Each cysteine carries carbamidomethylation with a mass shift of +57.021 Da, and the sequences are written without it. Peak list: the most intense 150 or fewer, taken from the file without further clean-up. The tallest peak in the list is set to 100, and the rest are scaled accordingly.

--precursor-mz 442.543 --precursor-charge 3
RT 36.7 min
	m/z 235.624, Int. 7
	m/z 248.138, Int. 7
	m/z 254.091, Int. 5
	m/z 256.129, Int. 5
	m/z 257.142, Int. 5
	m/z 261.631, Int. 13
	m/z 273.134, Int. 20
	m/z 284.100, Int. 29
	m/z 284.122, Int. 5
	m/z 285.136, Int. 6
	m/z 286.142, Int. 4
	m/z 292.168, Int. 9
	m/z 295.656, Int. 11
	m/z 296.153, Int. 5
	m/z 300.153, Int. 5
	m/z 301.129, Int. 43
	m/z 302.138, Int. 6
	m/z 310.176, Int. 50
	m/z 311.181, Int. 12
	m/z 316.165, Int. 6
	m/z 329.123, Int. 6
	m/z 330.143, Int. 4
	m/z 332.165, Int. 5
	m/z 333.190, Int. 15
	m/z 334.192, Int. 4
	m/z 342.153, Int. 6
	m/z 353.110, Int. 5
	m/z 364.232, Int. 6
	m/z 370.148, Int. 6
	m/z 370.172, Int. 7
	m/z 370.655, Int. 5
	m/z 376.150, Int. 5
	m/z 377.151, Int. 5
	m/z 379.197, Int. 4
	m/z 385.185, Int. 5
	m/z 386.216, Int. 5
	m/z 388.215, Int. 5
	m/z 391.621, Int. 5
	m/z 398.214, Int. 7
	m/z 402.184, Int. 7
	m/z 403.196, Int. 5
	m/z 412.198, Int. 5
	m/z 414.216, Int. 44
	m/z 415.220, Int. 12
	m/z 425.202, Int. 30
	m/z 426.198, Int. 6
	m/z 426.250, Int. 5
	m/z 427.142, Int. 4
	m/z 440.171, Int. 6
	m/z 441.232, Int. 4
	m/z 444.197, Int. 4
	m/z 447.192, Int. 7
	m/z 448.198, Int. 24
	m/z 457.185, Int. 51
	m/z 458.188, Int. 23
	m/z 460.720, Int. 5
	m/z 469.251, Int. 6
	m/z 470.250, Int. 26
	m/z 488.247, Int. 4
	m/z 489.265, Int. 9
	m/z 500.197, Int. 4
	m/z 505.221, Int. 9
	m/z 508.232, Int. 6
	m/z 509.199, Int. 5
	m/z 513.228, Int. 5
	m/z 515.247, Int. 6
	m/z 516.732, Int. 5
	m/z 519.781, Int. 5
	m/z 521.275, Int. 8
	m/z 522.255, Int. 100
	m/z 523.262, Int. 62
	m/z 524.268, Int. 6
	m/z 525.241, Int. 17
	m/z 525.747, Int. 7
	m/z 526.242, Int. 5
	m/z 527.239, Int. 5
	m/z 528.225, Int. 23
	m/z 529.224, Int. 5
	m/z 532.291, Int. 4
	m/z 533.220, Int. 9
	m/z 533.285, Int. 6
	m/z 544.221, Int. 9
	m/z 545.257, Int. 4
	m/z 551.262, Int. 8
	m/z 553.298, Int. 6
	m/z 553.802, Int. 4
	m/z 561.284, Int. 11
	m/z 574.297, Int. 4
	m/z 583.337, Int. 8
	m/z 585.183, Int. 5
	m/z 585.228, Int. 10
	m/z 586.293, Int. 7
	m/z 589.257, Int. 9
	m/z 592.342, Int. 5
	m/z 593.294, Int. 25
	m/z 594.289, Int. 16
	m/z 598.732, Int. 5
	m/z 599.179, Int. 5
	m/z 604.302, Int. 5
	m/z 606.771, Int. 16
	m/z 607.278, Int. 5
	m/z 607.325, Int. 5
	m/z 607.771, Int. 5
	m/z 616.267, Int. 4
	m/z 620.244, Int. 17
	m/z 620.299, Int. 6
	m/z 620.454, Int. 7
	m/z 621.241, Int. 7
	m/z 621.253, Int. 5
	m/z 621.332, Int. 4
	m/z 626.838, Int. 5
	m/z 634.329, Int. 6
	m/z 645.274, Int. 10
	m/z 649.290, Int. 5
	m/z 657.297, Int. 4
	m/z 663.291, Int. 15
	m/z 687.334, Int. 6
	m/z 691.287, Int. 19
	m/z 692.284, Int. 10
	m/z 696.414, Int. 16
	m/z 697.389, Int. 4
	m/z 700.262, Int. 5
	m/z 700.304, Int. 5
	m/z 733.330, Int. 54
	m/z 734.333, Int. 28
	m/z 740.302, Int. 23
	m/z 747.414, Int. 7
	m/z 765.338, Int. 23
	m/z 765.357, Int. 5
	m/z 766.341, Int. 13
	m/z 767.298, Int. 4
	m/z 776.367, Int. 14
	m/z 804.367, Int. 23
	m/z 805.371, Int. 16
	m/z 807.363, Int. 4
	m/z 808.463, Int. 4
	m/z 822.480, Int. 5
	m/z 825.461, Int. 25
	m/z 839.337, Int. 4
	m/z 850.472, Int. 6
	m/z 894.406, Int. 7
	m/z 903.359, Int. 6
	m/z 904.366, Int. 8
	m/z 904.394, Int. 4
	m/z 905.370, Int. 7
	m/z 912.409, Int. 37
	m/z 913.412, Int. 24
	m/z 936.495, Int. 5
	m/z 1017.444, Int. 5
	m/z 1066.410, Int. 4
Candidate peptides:
- LYHFGDAPDYK (99%)
Modified residues: none
Formula: C63H84N14O18
Monoisotopic mass: 1324.6088 Da
Share of listed intensity explained: 54%
Bond coverage: 8 of 10
Neutral mass: 1324.607 Da
Stretches of unproven order: G5-D6, Y10-K11
Peak identities:
310.176 y2
425.202 y3
522.255 y4
261.631 y4^2
593.294 y5
765.338 y7
912.409 y8
525.241 y9^2
606.771 y10^2
414.216 b3
561.284 b4
733.330 b6
804.367 b7
292.168 y2-H2O
691.287 y6-NH3
894.406 y8-H2O
448.198 y8-NH3^2
386.216 a3
533.285 a4
776.367 a7
257.142 internal HF-CO
273.134 internal YH-CO
284.122 internal DAP
285.136 internal HF
301.129 internal YH
342.153 internal HFG
376.150 internal PDY
457.185 internal HFGD
505.221 internal YHFG
311.181 y2 M+1
415.220 b3 M+1
458.188 internal HFGD M+1
523.262 y4 M+1
524.268 y4 M+2
525.747 y9^2 M+1
607.278 y10^2 M+1
692.284 y6-NH3 M+1
734.333 b6 M+1
766.341 y7 M+1
805.371 b7 M+1
913.412 y8 M+1

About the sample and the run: Source organism: Adineta vaga. Sample details: material: whole animal soluble protein extract. Digested with trypsin. Instrument = timsTOF Pro.